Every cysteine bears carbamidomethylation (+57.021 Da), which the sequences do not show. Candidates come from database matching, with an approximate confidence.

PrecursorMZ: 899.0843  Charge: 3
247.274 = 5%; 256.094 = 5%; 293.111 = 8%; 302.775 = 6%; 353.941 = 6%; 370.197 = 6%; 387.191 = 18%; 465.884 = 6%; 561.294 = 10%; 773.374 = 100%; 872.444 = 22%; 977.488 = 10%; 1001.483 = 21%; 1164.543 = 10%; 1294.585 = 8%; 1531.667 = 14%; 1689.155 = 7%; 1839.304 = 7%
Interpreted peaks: 293.111: internal EY; 387.191: y7^2; 561.294: y5; 773.374: y7; 872.444: y8; 1001.483: y9; 1164.543: y10; 1531.667: b14
Suggested sequence: GLPSNNSLDFLDEEYEVPDLDGTR
Confidence: low

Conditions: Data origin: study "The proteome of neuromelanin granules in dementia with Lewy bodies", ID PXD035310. Biological source: Homo sapiens. The protease here was trypsin. Spectra were recorded on Orbitrap Fusion Lumos using HCD fragmentation.